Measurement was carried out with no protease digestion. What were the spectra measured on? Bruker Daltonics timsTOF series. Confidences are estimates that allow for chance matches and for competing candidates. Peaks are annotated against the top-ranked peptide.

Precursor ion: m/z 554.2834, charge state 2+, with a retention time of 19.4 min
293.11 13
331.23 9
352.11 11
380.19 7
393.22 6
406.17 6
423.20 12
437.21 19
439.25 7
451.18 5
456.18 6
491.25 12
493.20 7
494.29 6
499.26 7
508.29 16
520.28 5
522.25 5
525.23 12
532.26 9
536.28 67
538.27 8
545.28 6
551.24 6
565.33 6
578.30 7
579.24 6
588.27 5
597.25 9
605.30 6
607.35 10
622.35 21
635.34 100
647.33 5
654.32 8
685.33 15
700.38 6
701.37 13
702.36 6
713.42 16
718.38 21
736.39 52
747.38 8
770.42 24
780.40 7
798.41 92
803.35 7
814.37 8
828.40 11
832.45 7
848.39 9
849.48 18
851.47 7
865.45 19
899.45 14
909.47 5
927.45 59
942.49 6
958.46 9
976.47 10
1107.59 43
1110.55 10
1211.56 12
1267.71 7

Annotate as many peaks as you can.
y3+ +KAI	331.23
y4+ +Y	494.29
y5+ +A	565.33
y6+ +G	622.35
y7+ +N	736.39
y8+ +L	849.48
b9+	976.47
y8-NH3+	832.45
b5-H2O+	525.23
b6-NH3+	597.25
b9-H2O+	958.46
parent-H2O++	545.28

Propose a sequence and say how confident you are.
1. EELNGAYKAI (confidence 0.99)

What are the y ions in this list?
y3, y4, y5, y6, y7 and y8.

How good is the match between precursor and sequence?
Calculated m/z: 554.2877; error: -7.7 ppm.